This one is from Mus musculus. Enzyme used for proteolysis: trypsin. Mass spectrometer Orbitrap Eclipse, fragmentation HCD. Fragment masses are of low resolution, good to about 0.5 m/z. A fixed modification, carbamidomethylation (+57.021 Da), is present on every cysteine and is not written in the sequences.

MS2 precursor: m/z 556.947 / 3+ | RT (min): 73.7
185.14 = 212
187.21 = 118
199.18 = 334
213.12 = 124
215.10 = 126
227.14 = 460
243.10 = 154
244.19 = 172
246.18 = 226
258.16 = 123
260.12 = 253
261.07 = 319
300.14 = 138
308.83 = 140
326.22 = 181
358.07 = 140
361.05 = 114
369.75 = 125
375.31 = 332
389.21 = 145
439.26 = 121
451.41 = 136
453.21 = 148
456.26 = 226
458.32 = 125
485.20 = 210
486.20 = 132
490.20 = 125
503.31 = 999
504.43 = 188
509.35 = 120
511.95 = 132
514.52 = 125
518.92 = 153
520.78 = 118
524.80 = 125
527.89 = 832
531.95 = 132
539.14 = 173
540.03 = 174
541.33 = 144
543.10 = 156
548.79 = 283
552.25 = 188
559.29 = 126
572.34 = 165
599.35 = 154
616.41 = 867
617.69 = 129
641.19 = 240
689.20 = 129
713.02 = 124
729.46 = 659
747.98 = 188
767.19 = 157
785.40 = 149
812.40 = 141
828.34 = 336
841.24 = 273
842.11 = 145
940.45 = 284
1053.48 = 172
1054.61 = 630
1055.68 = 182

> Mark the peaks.
246.18 = y2, 375.31 = y3, 503.31 = y4, 616.41 = y5, 729.46 = y6, 828.34 = y7, 1054.61 = y9, 527.89 = y9++, 641.19 = y11++, 260.12 = b3, 389.21 = b4, 940.45 = b9, 1053.48 = b10, 747.98 = b14++, 599.35 = y5-NH3, 504.43 = y4 iso1, 1055.68 = y9 iso1

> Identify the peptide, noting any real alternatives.
GAMEPEPEVLLQEAR
ID confidence: 99%
Close rivals: none

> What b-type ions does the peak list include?
b3, b4, b9, b10 and b14.

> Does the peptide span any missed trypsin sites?
Missed sites: 0.

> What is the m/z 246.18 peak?
For m/z 246.18, the assignment is y2: the last 2 residues (AR), charge 1+.